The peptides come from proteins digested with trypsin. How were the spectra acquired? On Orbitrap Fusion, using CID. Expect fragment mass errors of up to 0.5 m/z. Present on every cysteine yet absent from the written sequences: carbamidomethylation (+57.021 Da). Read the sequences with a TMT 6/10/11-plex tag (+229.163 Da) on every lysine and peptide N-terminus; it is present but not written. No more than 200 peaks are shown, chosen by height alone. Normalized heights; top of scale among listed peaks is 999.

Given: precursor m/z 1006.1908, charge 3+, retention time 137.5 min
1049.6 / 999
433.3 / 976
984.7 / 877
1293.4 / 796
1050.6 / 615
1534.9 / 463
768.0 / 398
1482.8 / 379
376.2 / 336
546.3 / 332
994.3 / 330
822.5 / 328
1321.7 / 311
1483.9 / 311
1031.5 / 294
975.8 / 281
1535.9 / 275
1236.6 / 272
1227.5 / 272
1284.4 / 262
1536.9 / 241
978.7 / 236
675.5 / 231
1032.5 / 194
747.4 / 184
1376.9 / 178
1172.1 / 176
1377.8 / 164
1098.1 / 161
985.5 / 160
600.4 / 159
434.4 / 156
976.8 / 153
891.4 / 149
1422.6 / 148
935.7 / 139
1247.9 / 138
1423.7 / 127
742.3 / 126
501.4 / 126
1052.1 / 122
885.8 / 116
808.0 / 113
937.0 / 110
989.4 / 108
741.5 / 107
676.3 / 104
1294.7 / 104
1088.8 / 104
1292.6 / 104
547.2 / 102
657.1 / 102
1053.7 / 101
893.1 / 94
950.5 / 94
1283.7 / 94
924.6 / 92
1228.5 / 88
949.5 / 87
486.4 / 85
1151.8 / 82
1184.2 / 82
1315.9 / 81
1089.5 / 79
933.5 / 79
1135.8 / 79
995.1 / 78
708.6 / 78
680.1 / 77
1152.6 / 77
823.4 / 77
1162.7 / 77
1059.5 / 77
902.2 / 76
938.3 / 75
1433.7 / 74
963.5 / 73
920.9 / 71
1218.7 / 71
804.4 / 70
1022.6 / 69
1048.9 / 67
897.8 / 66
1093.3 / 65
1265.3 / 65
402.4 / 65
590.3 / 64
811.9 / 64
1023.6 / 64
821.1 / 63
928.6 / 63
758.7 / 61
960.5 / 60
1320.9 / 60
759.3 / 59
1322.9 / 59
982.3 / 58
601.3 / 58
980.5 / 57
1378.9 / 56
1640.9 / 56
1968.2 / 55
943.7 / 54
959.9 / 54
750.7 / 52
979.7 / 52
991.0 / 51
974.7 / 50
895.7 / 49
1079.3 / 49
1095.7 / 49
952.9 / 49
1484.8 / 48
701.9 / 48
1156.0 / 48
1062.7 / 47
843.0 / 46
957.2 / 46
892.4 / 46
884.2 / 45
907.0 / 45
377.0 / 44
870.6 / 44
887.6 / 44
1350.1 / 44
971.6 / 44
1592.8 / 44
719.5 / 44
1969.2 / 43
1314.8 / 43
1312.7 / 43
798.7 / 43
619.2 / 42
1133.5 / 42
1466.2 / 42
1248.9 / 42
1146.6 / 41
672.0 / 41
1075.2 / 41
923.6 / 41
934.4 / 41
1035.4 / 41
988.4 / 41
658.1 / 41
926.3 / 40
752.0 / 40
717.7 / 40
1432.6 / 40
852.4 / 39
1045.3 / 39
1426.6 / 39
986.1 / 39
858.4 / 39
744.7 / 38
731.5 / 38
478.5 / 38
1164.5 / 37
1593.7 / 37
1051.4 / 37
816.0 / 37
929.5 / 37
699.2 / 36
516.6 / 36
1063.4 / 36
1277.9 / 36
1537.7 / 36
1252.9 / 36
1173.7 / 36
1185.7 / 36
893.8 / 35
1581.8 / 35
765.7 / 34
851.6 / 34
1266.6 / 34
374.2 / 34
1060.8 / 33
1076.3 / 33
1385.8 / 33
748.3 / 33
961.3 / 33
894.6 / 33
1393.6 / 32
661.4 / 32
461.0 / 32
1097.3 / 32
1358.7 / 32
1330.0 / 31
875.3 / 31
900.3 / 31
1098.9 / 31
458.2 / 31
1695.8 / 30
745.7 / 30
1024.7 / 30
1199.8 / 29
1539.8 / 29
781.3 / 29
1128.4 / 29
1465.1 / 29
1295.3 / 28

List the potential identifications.
1. TAVVFGSSAPTEGTPAYEEAFELGK | 99%

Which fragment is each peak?
- 376.2: y(1)
- 402.4: b(2)
- 433.3: y(2)
- 434.4: y(2) isotope
- 501.4: b(3)
- 546.3: y(3)
- 547.2: y(3) isotope
- 600.4: b(4)
- 601.3: b(4) isotope
- 675.5: y(4)
- 747.4: b(5)
- 748.3: b(5) isotope
- 768.0: b(14)(2+)
- 822.5: y(5)
- 823.4: y(5) isotope
- 885.8: y(14)(2+)
- 891.4: b(7)
- 892.4: b(7) isotope
- 924.6: b(17)-H2O(2+)
- 950.5: a(8)
- 960.5: b(8)-H2O
- 984.7: y(16)(2+)
- 1022.6: y(7)
- 1031.5: b(9)-H2O
- 1032.5: b(9)-H2O isotope
- 1049.6: b(9)
- 1050.6: b(9) isotope
- 1053.7: b(19)-H2O(2+)
- 1098.1: b(20)(2+) or y(19)-H2O(2+)
- 1146.6: b(10)
- 1151.8: y(8)
- 1236.6: b(22)(2+)
- 1283.7: b(23)-H2O(2+)
- 1292.6: b(23)(2+)
- 1314.8: y(9)
- 1376.9: b(12)
- 1377.8: b(12) isotope
- 1385.8: y(10)
- 1482.8: y(11)
- 1483.9: y(11) isotope
- 1534.9: b(14)
- 1535.9: b(14) isotope
- 1640.9: y(13)

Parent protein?
LOG family protein YvdD (PAPYR_5290, A0ABQ8UK35), residues 10 to 34.

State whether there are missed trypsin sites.
Zero missed sites.

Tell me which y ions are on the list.
y1, y2, y3, y4, y5, y7, y8, y9, y10, y11, y13, y14 and y16.

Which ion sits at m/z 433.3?
The ion y(2) accounts for m/z 433.3: the last 2 residues (GK), charge 1+.